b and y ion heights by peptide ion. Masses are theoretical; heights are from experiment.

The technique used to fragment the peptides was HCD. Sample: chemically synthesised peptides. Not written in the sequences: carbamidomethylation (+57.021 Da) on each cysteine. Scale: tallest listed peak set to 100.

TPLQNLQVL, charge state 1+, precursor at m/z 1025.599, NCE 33
132.102 (7) [y1]  199.108 (35) [b2]
231.170 (2) [y2]  312.192 (46) [b3]
359.229 (4) [y3]  440.250 (89) [b4]
554.293 (100) [b5]  667.377 (90) [b6]
714.414 (2) [y6]  795.436 (50) [b7]
894.504 (18) [b8]  924.551 (3) [y8]

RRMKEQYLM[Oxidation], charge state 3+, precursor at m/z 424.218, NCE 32
157.108 (3) [b2^2]  166.053 (100) [y1]
279.137 (8) [y2]  286.676 (3) [b4^2]
313.210 (1) [b2]  351.197 (11) [b5^2]
415.227 (36) [b6^2]  444.250 (5) [b3]
496.758 (59) [b7^2]  553.300 (37) [b8^2]
701.388 (2) [b5]  829.446 (4) [b6]
992.509 (3) [b7]

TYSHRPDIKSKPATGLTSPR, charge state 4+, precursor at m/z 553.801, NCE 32
175.119 (7) [y1]  180.106 (3) [y3^2]
265.118 (17) [b2]  272.172 (5) [y2]
323.159 (4) [b5^2]  359.204 (25) [y3]
429.199 (6) [b7^2]  450.251 (12) [y9^2]
452.605 (13) [y13^3]  460.251 (24) [y4]
494.600 (6) [b13^3]  528.283 (10) [b14^3]
547.290 (4) [b15^3]  557.814 (3) [y11^2]
573.336 (6) [y5]  575.332 (5) [y16^3]
584.985 (3) [b16^3]  621.018 (13) [y17^3]
621.862 (5) [y12^2]  630.357 (18) [y6]
645.310 (6) [b5]  650.029 (100) [y18^3]
657.352 (9) [b11^2]  704.383 (25) [y19^3]
731.405 (13) [y7]  741.397 (6) [b13^2]
857.390 (11) [b7]  899.495 (15) [y9]

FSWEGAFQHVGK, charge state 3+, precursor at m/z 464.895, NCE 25
147.113 (12) [y1]  204.134 (24) [y2]
220.634 (2) [y4^2]  235.108 (53) [b2]
303.203 (13) [y3]  358.198 (11) [y6^2]
393.716 (5) [y7^2]  421.187 (2) [b3]
422.227 (48) [y8^2]  440.262 (17) [y4]
486.749 (40) [y9^2]  550.230 (4) [b4]
568.320 (12) [y5]  579.788 (100) [y10^2]
623.304 (86) [y11^2]  715.389 (18) [y6]
786.426 (5) [y7]  843.447 (42) [y8]
972.490 (20) [y9]

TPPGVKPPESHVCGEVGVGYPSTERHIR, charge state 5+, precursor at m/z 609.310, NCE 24
175.119 (2) [y1]  199.108 (22) [b2]
291.185 (1) [y4^2]  296.160 (1) [b3]
332.518 (7) [y8^3]  386.872 (1) [y9^3]
405.879 (1) [y10^3]  438.902 (4) [y11^3]
449.746 (1) [y7^2]  452.250 (2) [b5]
457.909 (3) [y12^3]  462.899 (2) [b13^3]
481.906 (1) [b14^3]  490.932 (3) [y13^3]
498.273 (38) [y8^2]  524.921 (12) [b15^3]
557.943 (6) [b16^3]  564.296 (3) [b11^2]
576.951 (8) [b17^3]  579.804 (11) [y9^2]
606.297 (11) [y16^3]  608.315 (100) [y10^2]
613.830 (1) [b12^2]  628.981 (2) [b19^3]
639.320 (2) [y17^3]  657.849 (12) [y11^2]
686.360 (54) [y12^2]  693.845 (2) [b13^2]
714.017 (3) [y19^3]  722.356 (2) [b14^2]
735.894 (10) [y13^2]  778.379 (1) [b23^3]
786.877 (19) [b15^2]  800.416 (1) [y14^2]
821.733 (6) [y22^3]  828.926 (4) [y15^2]
836.412 (7) [b16^2]  864.922 (23) [b17^2]
908.942 (2) [y16^2]  914.457 (2) [b18^2]
942.967 (5) [b19^2]

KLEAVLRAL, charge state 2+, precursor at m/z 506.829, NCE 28
132.102 (2) [y1]  203.139 (2) [y2]
242.186 (17) [b2]  359.240 (6) [y3]
371.229 (10) [b3]  405.763 (8) [b7^2]
441.282 (6) [b8^2]  442.266 (5) [b4]
442.782 (1) [y8^2]  472.324 (17) [y4]
541.334 (6) [b5]  571.393 (16) [y5]
642.430 (36) [y6]  654.419 (2) [b6]
771.472 (100) [y7]  884.556 (64) [y8]

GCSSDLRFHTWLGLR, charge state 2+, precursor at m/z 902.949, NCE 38
175.119 (100) [y1]  218.059 (24) [b2]
458.309 (15) [y4]  530.735 (19) [b9^2]
581.259 (15) [b10^2]  644.388 (17) [y5]
649.878 (88) [y10^2]  745.436 (20) [y6]
776.336 (19) [b7]  882.494 (26) [y7]
1029.563 (30) [y8]

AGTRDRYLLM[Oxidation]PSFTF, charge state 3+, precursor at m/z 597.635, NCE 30
129.066 (1) [b2]  166.086 (100) [y1]
267.134 (38) [y2]  329.175 (1) [b6^2]
414.202 (2) [y3]  467.249 (3) [b8^2]
501.234 (4) [y4]  501.242 (4) [b5]
523.791 (17) [b9^2]  597.308 (63) [b10^2]
645.831 (1) [y10^2]  645.835 (1) [b11^2]
657.343 (12) [b6]  689.351 (38) [b12^2]
762.885 (56) [b13^2]  781.395 (23) [y12^2]
813.409 (55) [b14^2]

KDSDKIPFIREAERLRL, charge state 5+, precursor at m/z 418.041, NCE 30
132.102 (1) [y1]  244.129 (1) [b2]
279.198 (1) [y4^2]  331.161 (1) [b3]
344.187 (1) [b6^2]  348.209 (1) [y8^3]
379.238 (2) [y6^2]  385.903 (1) [y9^3]
401.287 (1) [y3]  434.926 (4) [y10^3]
443.759 (1) [y7^2]  446.188 (3) [b4]
467.277 (100) [y11^3]  504.972 (6) [y12^3]
547.670 (1) [y13^3]  574.283 (6) [b5]
578.352 (1) [y9^2]  586.012 (1) [y14^3]
651.886 (1) [y10^2]  700.412 (1) [y11^2]

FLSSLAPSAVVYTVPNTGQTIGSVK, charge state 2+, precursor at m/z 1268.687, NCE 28
147.113 (1) [y1]  261.160 (3) [b2]
333.213 (1) [y3]  348.192 (3) [b3]
390.235 (11) [y4]  435.224 (5) [b4]
503.319 (2) [y5]  548.308 (5) [b5]
604.366 (4) [y6]  619.345 (18) [b6]
716.398 (1) [b7]  732.425 (2) [y7]
789.446 (7) [y8]  874.467 (5) [b9]
890.494 (3) [y9]  959.518 (11) [y19^2]
973.535 (8) [b10]  995.036 (3) [y20^2]
1004.537 (2) [y10]  1072.604 (7) [b11]
1101.590 (100) [y11]  1200.658 (16) [y12]
1235.667 (3) [b12]  1301.706 (22) [y13]
1336.715 (2) [b13]  1464.769 (27) [y14]
1532.836 (2) [b15]  1563.838 (21) [y15]
1662.906 (9) [y16]  1733.943 (3) [y17]
1918.028 (19) [y19]  1989.065 (3) [y20]

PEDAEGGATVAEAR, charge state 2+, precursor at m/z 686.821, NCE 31
175.119 (4) [y1]  227.103 (39) [b2]
246.156 (20) [y2]  342.130 (55) [b3]
375.199 (5) [y3]  413.167 (27) [b4]
446.236 (14) [y4]  542.209 (25) [b5]
545.304 (9) [y5]  599.231 (4) [b6]
646.352 (18) [y6]  656.252 (2) [b7]
717.389 (12) [y7]  727.289 (3) [b8]
774.410 (24) [y8]  828.337 (2) [b9]
831.432 (100) [y9]  927.405 (1) [b10]
960.474 (48) [y10]  998.443 (1) [b11]
1031.512 (29) [y11]  1127.485 (1) [b12]
1146.539 (58) [y12]  1275.581 (17) [y13]

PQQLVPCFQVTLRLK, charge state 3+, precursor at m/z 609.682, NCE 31
147.113 (65) [y1]  226.119 (82) [b2]
260.197 (17) [y2]  354.177 (47) [b3]
467.261 (55) [b4]  566.330 (89) [b5]
630.430 (65) [y5]  631.358 (100) [y10^2]
680.892 (28) [y11^2]  729.498 (57) [y6]
801.463 (25) [y13^2]  823.413 (17) [b7]
857.557 (35) [y7]  1261.708 (27) [y10]